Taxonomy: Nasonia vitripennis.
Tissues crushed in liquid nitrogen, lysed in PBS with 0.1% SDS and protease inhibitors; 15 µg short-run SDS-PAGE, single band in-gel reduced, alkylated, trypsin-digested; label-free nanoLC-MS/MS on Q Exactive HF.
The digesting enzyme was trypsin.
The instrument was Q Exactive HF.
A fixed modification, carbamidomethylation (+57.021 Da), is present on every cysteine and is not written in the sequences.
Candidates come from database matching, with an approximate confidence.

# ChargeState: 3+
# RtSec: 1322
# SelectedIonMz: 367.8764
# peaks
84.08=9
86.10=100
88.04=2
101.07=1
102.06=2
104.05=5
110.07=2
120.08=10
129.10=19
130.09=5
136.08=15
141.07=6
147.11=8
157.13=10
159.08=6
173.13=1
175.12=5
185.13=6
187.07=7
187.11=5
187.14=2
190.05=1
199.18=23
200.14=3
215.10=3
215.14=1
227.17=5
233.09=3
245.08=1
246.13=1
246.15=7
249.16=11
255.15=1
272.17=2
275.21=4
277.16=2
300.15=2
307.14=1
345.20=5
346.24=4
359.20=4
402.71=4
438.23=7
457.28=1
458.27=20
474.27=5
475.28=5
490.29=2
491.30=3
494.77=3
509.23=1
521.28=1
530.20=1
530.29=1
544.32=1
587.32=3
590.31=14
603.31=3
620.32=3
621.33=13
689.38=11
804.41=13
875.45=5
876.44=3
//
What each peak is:
y(1) +K: 147.11
y(2) +K: 275.21
y(3) +A: 346.24
y(4) +E: 475.28
y(5) +D: 590.31
y(6) +V: 689.38
y(6)^2: 345.20
y(7) +D: 804.41
y(7)^2: 402.71
y(8)^2 +A: 438.23
y(9)^2 +L: 494.77
b(2) +IL: 227.17
y(1)-H2O: 129.10
y(1)-NH3: 130.09
y(4)-H2O: 457.28
a(2): 199.18
int(LA-CO): 157.13
int(AD-CO): 159.08
int(LA): 185.13
int(AD): 187.07
int(DV-CO): 187.11
int(AK): 200.14
int(DV): 215.10
int(DE): 245.08
int(LAD): 300.15
immonium K-NH3: 84.08
immonium L/I: 86.10
immonium D: 88.04
immonium E: 102.06
Best candidate: ILADVDEAKK, 0.99
Mods: none
Formula: C48H84N12O17
Calculated monoisotopic mass: 1100.6077 Da
Precursor error: -0.3 ppm
Bond coverage: 9 of 9
From protein: MICOS complex subunit MIC60 (100123668, A0A7M7LUE4)
Protein's organism: Nasonia vitripennis
Precursor neutral mass: 1100.607 Da
Residues whose order the peaks leave open: none